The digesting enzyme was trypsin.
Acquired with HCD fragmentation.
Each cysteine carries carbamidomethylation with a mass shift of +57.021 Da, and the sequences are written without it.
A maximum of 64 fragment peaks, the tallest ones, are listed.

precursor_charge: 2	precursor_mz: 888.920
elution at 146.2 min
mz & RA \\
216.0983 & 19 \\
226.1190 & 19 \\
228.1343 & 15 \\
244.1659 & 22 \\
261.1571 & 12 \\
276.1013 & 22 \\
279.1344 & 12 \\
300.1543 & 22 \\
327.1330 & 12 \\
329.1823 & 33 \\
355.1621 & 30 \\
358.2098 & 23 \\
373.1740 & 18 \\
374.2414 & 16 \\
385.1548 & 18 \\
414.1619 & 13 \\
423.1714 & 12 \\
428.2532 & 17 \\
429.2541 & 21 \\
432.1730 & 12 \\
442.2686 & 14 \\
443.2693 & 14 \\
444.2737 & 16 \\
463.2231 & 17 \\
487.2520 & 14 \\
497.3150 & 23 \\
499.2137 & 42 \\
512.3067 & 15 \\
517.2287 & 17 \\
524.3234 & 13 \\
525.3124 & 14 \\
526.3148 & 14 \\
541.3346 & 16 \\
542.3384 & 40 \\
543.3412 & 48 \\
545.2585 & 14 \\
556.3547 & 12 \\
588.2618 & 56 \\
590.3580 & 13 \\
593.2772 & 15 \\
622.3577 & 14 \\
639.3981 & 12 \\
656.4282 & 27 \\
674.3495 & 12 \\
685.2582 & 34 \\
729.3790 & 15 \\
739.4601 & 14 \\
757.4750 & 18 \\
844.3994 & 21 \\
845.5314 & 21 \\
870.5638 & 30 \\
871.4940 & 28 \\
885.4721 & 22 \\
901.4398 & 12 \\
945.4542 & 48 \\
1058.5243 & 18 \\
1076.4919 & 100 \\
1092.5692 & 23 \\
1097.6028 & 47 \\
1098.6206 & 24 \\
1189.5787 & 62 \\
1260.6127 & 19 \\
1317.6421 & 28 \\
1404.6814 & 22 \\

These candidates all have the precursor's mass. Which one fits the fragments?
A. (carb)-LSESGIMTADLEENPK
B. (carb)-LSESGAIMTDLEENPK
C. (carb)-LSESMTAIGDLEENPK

Best fit: B
Matched b and y ions per candidate: 10 for A, 14 for B and 9 for C.

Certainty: 99%
Assignments: 244.1659 -> y2, 358.2098 -> y3, 487.2520 -> y4, 729.3790 -> y6, 844.3994 -> y7, 945.4542 -> y8, 1076.4919 -> y9, 1189.5787 -> y10, 1260.6127 -> y11, 1317.6421 -> y12, 1404.6814 -> y13, 373.1740 -> b3, 517.2287 -> b5, 588.2618 -> b6, 226.1190 -> b2-H2O, 355.1621 -> b3-H2O, 499.2137 -> b5-H2O, 216.0983 -> int. SGA, 329.1823 -> int. SGAI